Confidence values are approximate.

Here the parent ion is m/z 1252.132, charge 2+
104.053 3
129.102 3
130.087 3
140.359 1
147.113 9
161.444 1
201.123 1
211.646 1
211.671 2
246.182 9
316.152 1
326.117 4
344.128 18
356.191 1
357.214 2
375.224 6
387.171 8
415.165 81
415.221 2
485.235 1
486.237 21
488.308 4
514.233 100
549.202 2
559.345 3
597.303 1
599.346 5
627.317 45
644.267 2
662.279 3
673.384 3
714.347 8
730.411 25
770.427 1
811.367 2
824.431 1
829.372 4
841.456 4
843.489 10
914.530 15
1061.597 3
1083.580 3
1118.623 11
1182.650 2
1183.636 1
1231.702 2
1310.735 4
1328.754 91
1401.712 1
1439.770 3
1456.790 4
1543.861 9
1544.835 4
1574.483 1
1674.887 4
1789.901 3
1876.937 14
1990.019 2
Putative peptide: [-17.0265]-QTMAVISDMSQPLGFAIGNALEVK 99%
Modifications: cyclisation to pyroglutamate on the N-terminus | Molecular formula: C110H179N27O35S2 | Monoisotopic mass: 2502.2498 Da | Explained intensity: 93% | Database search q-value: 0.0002 | Protein's organism: Bacillus subtilis | Neutral mass: 2502.249 Da
Peak labels: 104.053 immonium M, 129.102 y1-H2O, 130.087 y1-NH3, 147.113 y1, 201.123 internal-IS, 246.182 y2, 316.152 internal-ISD, 326.117 b3-H2O, 344.128 b3, 356.191 internal-AIGN, 357.214 y3-H2O, 375.224 y3, 387.171 a4, 415.165 b4, 415.221 internal-VISD, 486.237 a5, 488.308 y4, 514.233 b5, 559.345 y5, 627.317 b6, 673.384 y6, 714.347 b7, 730.411 y7, 811.367 b8-H2O, 829.372 b8, 843.489 y8, 914.530 y9, 1061.597 y10, 1118.623 y11, 1231.702 y12, 1310.735 y13-H2O, 1328.754 y13, 1439.770 y14-NH3, 1543.861 y15, 1674.887 y16, 1789.901 y17, 1876.937 y18, 1990.019 y19

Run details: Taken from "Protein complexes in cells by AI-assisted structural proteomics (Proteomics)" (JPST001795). The material is from Bacillus subtilis subsp. subtilis str. 168. Sample conditions: strain: 168. Proteins were subjected to digestion with trypsin. The measurements were made on Q Exactive.